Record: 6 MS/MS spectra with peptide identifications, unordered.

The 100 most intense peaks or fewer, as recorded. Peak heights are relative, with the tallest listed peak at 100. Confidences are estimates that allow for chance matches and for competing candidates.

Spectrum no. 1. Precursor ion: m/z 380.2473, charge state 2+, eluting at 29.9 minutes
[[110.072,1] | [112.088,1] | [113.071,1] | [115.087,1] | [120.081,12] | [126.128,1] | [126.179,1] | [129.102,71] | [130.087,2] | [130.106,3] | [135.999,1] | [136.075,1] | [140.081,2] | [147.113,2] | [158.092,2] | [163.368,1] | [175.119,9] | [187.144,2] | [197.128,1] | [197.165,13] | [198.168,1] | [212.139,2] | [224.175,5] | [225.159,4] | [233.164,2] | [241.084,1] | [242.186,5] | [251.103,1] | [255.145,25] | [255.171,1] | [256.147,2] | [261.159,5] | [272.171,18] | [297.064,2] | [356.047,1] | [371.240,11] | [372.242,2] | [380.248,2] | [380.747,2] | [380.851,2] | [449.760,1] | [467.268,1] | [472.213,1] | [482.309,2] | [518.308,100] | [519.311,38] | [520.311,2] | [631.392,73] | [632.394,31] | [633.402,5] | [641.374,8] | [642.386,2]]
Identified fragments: 175.12 is y1 | 272.17 is y2 | 371.24 is y3 | 518.31 is y4 | 631.39 is y5 | 242.19 is b2 | 158.09 is y1-NH3 | 255.15 is y2-NH3 | 224.18 is b2-H2O | 225.16 is b2-NH3 | 380.25 is prec++ | 197.13 is internal VP | 233.16 is internal LF-CO | 261.16 is internal LF | 112.09 is immonium R-NH3 | 120.08 is immonium F | 256.15 is y2-NH3 isotope | 372.24 is y3 isotope | 380.75 is prec++ isotope | 519.31 is y4 isotope | 520.31 is y4 2nd isotope | 632.39 is y5 isotope | 633.40 is y5 2nd isotope
Best candidate: KLFVPR
Confidence: 0.99
Alternatives: none
PTMs: none
Formula: C37H62N10O7
Calculated monoisotopic mass: 758.4803 Da
Protein's organism: Homo sapiens
Precursor neutral mass: 758.480 Da

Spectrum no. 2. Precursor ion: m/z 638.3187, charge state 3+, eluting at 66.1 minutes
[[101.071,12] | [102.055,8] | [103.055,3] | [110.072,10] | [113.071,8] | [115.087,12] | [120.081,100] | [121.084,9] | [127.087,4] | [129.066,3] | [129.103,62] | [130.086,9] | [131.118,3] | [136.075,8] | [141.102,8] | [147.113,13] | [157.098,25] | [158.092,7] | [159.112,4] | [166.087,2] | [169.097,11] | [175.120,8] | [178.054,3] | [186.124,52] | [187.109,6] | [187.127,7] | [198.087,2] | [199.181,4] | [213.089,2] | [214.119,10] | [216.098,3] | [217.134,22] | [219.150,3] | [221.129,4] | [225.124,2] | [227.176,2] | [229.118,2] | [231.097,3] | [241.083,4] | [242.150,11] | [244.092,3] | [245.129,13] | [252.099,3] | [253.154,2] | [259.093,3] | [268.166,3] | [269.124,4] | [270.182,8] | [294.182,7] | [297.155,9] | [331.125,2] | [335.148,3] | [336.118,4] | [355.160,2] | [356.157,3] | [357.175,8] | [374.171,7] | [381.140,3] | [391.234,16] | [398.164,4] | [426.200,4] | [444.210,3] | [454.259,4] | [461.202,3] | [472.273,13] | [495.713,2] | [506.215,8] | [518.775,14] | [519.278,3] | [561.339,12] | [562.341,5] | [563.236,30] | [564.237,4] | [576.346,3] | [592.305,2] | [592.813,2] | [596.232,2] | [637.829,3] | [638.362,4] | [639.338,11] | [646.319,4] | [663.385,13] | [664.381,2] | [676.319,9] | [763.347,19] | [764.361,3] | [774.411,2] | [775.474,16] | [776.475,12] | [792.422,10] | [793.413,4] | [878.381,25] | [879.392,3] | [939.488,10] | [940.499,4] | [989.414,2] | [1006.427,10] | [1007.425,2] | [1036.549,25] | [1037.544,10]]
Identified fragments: 147.11 is y1 | 294.18 is y2 | 391.23 is y3 | 576.35 is y5 | 663.39 is y6 | 792.42 is y7 | 939.49 is y8 | 1036.55 is y9 | 518.78 is y9++ | 592.31 is y10++ | 259.09 is b2 | 129.10 is y1-H2O | 130.09 is y1-NH3 | 774.41 is y7-H2O | 241.08 is b2-H2O | 398.16 is b3-NH3 | 102.06 is a1 | 231.10 is a2 | 374.17 is internal PFE | 461.20 is internal PFES | 646.32 is internal PFESGK | 120.08 is immonium F | 121.08 is immonium F isotope | 519.28 is y9++ isotope | 940.50 is y8 isotope | 1037.54 is y9 isotope
Best candidate: EERQ(deam)SVFPFESGKPFK
Confidence: 0.95
Alternatives: none
PTMs: deamidation on Q4
Formula: C88H129N21O27
Calculated monoisotopic mass: 1911.9367 Da
Protein's organism: Homo sapiens
Precursor neutral mass: 1911.934 Da

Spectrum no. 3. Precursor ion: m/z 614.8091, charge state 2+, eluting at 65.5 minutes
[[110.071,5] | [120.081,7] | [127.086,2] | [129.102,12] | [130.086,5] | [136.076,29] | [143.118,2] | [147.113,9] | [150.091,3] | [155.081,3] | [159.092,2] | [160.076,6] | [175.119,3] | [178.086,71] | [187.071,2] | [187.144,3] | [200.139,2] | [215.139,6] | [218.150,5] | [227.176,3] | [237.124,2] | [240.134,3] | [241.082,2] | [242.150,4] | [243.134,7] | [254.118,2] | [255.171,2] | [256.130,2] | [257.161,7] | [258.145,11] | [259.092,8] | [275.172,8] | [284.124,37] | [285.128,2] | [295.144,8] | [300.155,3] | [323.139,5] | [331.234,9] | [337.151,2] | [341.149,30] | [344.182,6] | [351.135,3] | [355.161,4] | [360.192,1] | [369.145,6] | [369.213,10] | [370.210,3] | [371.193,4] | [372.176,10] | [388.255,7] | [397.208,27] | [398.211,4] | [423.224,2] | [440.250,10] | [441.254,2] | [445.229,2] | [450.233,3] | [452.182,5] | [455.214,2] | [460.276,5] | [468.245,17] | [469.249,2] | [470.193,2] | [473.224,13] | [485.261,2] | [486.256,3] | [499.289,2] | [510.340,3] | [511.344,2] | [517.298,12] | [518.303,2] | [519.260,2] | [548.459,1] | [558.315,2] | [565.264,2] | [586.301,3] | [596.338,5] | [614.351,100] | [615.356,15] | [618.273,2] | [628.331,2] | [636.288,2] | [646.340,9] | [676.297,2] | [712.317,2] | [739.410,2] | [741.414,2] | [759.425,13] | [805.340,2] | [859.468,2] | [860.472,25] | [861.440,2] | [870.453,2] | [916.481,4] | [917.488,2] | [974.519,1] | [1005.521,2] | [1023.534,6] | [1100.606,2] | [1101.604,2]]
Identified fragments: 147.11 is y1 | 275.17 is y2 | 388.26 is y3 | 517.30 is y4 | 646.34 is y5 | 759.43 is y6 | 860.47 is y7 | 1023.53 is y8 | 369.15 is b2 | 470.19 is b3 | 712.32 is b5 | 129.10 is y1-H2O | 130.09 is y1-NH3 | 257.16 is y2-H2O | 258.15 is y2-NH3 | 499.29 is y4-H2O | 628.33 is y5-H2O | 741.41 is y6-H2O | 1005.52 is y8-H2O | 351.14 is b2-H2O | 452.18 is b3-H2O | 565.26 is b4-H2O | 178.09 is a1 | 341.15 is a2 | 187.14 is internal TL-CO | 215.14 is internal TL | 241.08 is internal EE-H2O | 242.15 is internal IQ | 243.13 is internal LE | 259.09 is internal EE | 344.18 is internal TLE | 371.19 is internal EIQ | 372.18 is internal LEE | 473.22 is internal TLEE | 485.26 is internal LEEI | 136.08 is immonium Y | 518.30 is y4 isotope
Best candidate: (ac)-YYTLEEIQK
Confidence: 0.99
Alternatives: none
PTMs: acetylation on the N-terminus
Formula: C57H85N11O19
Calculated monoisotopic mass: 1227.6023 Da
Protein's organism: Homo sapiens
Precursor neutral mass: 1227.604 Da

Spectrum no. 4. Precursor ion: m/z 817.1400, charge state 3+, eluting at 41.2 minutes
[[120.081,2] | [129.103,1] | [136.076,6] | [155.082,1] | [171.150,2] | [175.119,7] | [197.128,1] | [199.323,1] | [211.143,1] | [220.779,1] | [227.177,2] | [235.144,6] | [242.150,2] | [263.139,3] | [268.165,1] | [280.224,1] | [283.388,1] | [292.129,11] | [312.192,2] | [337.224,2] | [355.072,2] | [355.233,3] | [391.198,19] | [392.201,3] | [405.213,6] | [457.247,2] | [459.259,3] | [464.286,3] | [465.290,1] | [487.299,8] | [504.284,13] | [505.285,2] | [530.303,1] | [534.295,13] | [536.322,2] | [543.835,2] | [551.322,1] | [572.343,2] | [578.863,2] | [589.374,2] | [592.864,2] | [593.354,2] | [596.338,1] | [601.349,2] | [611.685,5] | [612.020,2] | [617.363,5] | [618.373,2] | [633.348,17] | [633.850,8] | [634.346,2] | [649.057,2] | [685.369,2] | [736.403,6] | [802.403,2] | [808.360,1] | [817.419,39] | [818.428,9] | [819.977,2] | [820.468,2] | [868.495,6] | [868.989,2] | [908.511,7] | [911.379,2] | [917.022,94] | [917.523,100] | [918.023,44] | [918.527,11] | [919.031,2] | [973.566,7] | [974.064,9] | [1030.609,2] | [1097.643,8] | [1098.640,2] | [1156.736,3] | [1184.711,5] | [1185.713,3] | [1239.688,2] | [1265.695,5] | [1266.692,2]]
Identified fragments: 175.12 is y1 | 487.30 is y4 | 1097.64 is y10 | 819.98 is y16++ | 917.02 is y18++ | 973.57 is y19++ | 263.14 is b2 | 391.20 is b3 | 504.28 is b4 | 617.36 is b5 | 868.50 is b8 | 1265.70 is y12-NH3 | 633.35 is y12-NH3++ | 908.51 is y18-NH3++ | 235.14 is a2 | 589.37 is a5 | 155.08 is internal PG | 197.13 is internal VP | 211.14 is internal LP | 227.18 is internal LL | 242.15 is internal QL | 268.17 is internal PGI | 292.13 is internal YQ | 355.23 is internal QLL | 405.21 is internal YQL | 464.29 is internal PPGIV | 551.32 is internal PPGIVS | 136.08 is immonium Y | 392.20 is b3 isotope | 465.29 is internal PPGIV isotope | 505.29 is b4 isotope | 618.37 is b5 isotope | 633.85 is y12-NH3++ isotope | 634.35 is y12-NH3++ 2nd isotope | 917.52 is y18++ isotope | 918.02 is y18++ 2nd isotope | 918.53 is y18++ 3rd isotope | 974.06 is y19++ isotope | 1098.64 is y10 isotope | 1266.69 is y12-NH3 isotope
Best candidate: VYQLLPPGIVSGQPGTQKVPSKR
Confidence: 0.90
Alternatives: none
PTMs: none
Formula: C111H185N31O31
Calculated monoisotopic mass: 2448.3853 Da
Protein's organism: Homo sapiens
Precursor neutral mass: 2448.398 Da

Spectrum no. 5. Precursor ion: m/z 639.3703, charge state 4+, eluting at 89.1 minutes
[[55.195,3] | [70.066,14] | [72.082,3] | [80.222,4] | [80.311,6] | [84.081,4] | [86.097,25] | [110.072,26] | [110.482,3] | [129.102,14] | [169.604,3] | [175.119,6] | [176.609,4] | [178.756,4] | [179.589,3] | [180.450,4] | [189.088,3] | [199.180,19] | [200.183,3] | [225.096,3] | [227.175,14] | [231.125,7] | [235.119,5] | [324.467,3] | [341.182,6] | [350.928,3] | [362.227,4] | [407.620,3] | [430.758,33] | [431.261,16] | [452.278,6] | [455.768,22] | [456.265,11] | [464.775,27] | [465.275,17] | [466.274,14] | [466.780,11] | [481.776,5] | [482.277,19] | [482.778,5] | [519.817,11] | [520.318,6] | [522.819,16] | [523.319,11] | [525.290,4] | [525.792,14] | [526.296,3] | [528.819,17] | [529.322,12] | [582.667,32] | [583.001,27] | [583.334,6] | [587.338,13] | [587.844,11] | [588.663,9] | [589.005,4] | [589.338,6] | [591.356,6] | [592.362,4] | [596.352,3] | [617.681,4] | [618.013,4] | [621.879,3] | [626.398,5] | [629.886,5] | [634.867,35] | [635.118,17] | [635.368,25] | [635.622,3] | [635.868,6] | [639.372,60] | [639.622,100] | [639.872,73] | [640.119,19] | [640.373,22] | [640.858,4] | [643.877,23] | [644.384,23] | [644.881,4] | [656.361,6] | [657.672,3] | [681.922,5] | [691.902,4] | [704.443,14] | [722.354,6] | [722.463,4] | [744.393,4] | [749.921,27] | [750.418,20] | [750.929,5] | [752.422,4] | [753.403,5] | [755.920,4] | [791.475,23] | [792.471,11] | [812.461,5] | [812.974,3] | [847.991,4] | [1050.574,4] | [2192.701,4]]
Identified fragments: 175.12 is y1 | 591.36 is y5 | 704.44 is y6 | 791.48 is y7 | 464.78 is y8++ | 528.82 is y9++ | 634.87 is y11++ | 755.92 is y13++ | 812.46 is y14++ | 847.99 is y15++ | 626.40 is b5 | 362.23 is b6++ | 430.76 is b7++ | 522.82 is b9++ | 587.34 is b10++ | 643.88 is b11++ | 749.92 is b13++ | 588.66 is b15+++ | 617.68 is b16+++ | 455.77 is y8-H2O++ | 519.82 is y9-H2O++ | 635.12 is prec-NH3++++ | 639.37 is prec++++ | 225.10 is internal HS | 235.12 is internal PH | 341.18 is internal PDK | 466.27 is internal KHSL | 70.07 is immonium P | 72.08 is immonium V | 84.08 is immonium K-NH3 | 86.10 is immonium L/I | 110.07 is immonium H | 431.26 is b7++ isotope | 465.28 is y8++ isotope | 520.32 is y9-H2O++ isotope | 523.32 is b9++ isotope | 529.32 is y9++ isotope | 587.84 is b10++ isotope | 592.36 is y5 isotope | 618.01 is b16+++ isotope | 635.37 is prec-NH3++++ isotope | 635.62 is prec-NH3++++ 2nd isotope | 635.87 is prec-NH3++++ 3rd isotope | 639.62 is prec++++ isotope | 639.87 is prec++++ 2nd isotope | 640.12 is prec++++ 3rd isotope | 644.38 is b11++ isotope | 644.88 is b11++ 2nd isotope | 750.42 is b13++ isotope | 792.47 is y7 isotope
Best candidate: RLEVKPHALELPDKHSLAFVVR
Confidence: 0.99
Alternatives: none
PTMs: none
Formula: C117H192N34O30
Calculated monoisotopic mass: 2553.4544 Da
Protein's organism: Homo sapiens
Precursor neutral mass: 2553.452 Da

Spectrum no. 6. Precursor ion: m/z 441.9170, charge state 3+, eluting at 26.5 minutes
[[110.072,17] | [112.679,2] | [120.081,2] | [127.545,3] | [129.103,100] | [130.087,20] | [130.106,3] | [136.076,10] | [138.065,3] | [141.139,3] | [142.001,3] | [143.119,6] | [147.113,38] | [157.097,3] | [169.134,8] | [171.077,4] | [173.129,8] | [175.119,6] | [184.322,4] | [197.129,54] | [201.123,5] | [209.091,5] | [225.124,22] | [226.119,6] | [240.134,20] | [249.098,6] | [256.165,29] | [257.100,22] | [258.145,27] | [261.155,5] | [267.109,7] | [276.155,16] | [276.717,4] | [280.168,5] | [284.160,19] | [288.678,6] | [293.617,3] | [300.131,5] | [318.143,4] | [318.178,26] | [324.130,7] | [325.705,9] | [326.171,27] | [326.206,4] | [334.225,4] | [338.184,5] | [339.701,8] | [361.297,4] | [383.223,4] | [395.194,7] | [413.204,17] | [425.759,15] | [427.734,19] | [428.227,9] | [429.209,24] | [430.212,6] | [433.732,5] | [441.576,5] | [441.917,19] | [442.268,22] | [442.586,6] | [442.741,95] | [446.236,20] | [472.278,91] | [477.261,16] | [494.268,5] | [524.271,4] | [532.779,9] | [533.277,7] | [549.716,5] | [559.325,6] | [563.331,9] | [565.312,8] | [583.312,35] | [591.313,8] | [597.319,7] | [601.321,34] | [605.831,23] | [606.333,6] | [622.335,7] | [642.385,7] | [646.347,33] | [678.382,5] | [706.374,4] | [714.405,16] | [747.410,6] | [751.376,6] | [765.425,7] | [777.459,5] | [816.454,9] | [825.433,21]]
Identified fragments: 147.11 is y1 | 261.16 is y2 | 318.18 is y3 | 446.24 is y4 | 559.33 is y5 | 280.17 is y5++ | 646.35 is y6 | 816.45 is y8 | 477.26 is y9++ | 605.83 is y11++ | 565.31 is b5 | 678.38 is b6 | 339.70 is b6++ | 765.43 is b7 | 383.22 is b7++ | 129.10 is y1-H2O | 130.09 is y1-NH3 | 428.23 is y4-H2O | 429.21 is y4-NH3 | 532.78 is y10-H2O++ | 597.32 is y11-NH3++ | 747.41 is b7-H2O | 441.92 is prec+++ | 240.13 is internal GLS-H2O | 258.15 is internal GLS | 300.13 is internal QGN | 324.13 is internal EHG | 442.27 is internal LSIQ | 110.07 is immonium H | 130.11 is y1-H2O isotope | 430.21 is y4-NH3 isotope | 533.28 is y10-H2O++ isotope | 606.33 is y11++ isotope
Best candidate: LKEHGLSIQGNK
Confidence: 0.99
Alternatives: none
PTMs: none
Formula: C57H98N18O18
Calculated monoisotopic mass: 1322.7306 Da
Protein's organism: Homo sapiens
Precursor neutral mass: 1322.729 Da

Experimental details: Material from Homo sapiens was analysed. The peptides result from digestion with trypsin. Ion dissociation was performed by HCD.